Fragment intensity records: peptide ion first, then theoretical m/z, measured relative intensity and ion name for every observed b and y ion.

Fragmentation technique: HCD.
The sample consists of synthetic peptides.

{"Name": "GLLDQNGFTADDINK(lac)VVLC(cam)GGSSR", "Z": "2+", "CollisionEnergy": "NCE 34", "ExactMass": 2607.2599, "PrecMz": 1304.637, "peaks": [[171.11, 385, "b(2)"], [175.12, 980, "y(1)"], [399.22, 287, "b(4)"], [463.23, 999, "y(5)"]]}

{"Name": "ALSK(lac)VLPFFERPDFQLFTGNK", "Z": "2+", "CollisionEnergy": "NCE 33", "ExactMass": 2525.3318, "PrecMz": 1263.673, "peaks": [[147.11, 357, "y(1)"], [185.13, 316, "b(2)"], [261.16, 171, "y(2)"], [318.18, 328, "y(3)"], [419.22, 272, "y(4)"], [472.28, 601, "b(4)"], [571.34, 232, "b(5)"], [1028.04, 226, "y(17)++"], [1842.92, 999, "y(15)"], [1956.00, 369, "y(16)"]]}

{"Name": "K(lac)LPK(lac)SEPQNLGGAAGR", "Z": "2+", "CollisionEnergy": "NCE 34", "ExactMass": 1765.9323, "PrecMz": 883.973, "peaks": [[175.12, 268, "y(1)"], [303.18, 65, "y(3)"], [314.21, 139, "b(2)"], [431.24, 70, "y(5)"], [488.26, 153, "y(6)"], [601.34, 63, "y(7)"], [715.38, 50, "y(8)"], [727.37, 573, "y(14)++"], [843.44, 67, "y(9)"], [940.50, 999, "y(10)"], [1069.54, 230, "y(11)"], [1156.57, 769, "y(12)"], [1356.69, 117, "y(13)"], [1453.74, 902, "y(14)"]]}

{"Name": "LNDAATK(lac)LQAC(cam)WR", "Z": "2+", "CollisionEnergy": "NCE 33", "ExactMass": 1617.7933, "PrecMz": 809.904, "peaks": [[175.12, 839, "y(1)"], [228.13, 525, "b(2)"], [343.16, 999, "b(3)"], [361.20, 231, "y(2)"], [414.20, 157, "b(4)"], [786.40, 142, "b(7)"], [833.41, 124, "y(6)"]]}

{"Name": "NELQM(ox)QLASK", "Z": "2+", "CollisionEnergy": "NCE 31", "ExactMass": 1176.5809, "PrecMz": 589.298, "peaks": [[147.11, 286, "y(1)"], [234.14, 498, "y(2)"], [244.09, 999, "b(2)"], [305.18, 423, "y(3)"], [357.18, 408, "b(3)"], [411.21, 84, "y(7)++"], [418.27, 178, "y(4)"], [467.75, 97, "y(8)++"], [485.24, 36, "b(4)"], [532.28, 19, "y(9)++"], [546.32, 356, "y(5)"], [632.27, 38, "b(5)"], [693.36, 522, "y(6)"], [760.33, 33, "b(6)"], [821.42, 566, "y(7)"], [934.50, 479, "y(8)"], [1063.55, 13, "y(9)"]]}

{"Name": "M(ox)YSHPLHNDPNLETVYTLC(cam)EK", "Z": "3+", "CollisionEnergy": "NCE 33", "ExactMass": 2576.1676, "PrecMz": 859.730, "peaks": [[147.11, 278, "y(1)"], [276.16, 224, "y(2)"], [311.11, 348, "b(2)"], [373.17, 37, "b(6)++"], [398.14, 227, "b(3)"], [441.70, 110, "b(7)++"], [498.72, 146, "b(8)++"], [535.20, 430, "b(4)"], [556.23, 999, "b(9)++"], [604.76, 141, "b(10)++"], [661.78, 864, "b(11)++"], [718.32, 304, "b(12)++"], [745.33, 174, "b(6)"], [782.85, 215, "b(13)++"], [833.37, 100, "b(14)++"], [882.39, 168, "b(7)"], [964.44, 74, "b(16)++"], [996.44, 99, "b(8)"], [1111.46, 608, "b(9)"], [1322.56, 48, "b(11)"]]}